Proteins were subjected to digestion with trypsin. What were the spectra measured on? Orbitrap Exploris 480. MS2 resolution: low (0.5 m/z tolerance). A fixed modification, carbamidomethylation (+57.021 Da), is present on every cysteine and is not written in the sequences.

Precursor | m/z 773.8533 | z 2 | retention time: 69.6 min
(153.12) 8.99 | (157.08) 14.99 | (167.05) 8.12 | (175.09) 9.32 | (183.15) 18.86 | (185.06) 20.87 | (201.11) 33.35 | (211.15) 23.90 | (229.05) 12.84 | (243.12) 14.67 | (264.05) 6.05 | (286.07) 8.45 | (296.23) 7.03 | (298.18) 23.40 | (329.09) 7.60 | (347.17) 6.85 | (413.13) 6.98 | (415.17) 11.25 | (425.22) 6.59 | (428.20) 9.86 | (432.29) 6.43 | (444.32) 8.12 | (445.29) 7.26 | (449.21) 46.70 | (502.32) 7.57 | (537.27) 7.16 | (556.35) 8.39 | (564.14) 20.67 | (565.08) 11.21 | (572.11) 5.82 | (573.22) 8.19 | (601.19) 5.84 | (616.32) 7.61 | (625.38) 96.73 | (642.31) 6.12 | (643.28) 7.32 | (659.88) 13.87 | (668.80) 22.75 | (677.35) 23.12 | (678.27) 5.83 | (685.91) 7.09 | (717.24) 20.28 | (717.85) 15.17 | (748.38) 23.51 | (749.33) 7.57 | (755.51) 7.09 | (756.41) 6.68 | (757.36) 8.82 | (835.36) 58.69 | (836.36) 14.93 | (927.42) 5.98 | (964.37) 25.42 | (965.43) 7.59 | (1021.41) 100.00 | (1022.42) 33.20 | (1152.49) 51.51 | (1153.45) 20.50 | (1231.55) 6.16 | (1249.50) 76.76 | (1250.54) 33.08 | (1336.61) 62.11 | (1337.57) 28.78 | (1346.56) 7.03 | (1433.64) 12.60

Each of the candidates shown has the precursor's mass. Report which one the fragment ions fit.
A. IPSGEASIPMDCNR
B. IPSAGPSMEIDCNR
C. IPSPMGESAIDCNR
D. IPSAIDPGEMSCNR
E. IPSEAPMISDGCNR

C
The b and y ions that match come to 13 for A, 12 for B, 17 for C, 10 for D and 10 for E.

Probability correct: 99%
Fragment matches: y(1)-H2O = 157.08, y(1) = 175.09, a(2) = 183.15, b(2) = 211.15, b(3) = 298.18, y(3)-NH3 = 432.29, y(3) = 449.21, y(9)-H2O^2+ = 502.32, y(4) = 564.14, y(11)-H2O^2+ = 616.32, y(11)^2+ = 625.38, y(12)-H2O^2+ = 659.88, y(12)^2+ = 668.80, y(5) = 677.35, y(5) M+1 = 678.27, y(13)^2+ = 717.24, y(6) = 748.38, y(6) M+1 = 749.33, y(7) = 835.36, y(7) M+1 = 836.36, y(8) = 964.37, y(9) = 1021.41, y(9) M+1 = 1022.42, y(10) = 1152.49, y(10) M+1 = 1153.45, y(11)-H2O = 1231.55, y(11) = 1249.50, y(11) M+1 = 1250.54, y(12) = 1336.61, y(12) M+1 = 1337.57, y(13) = 1433.64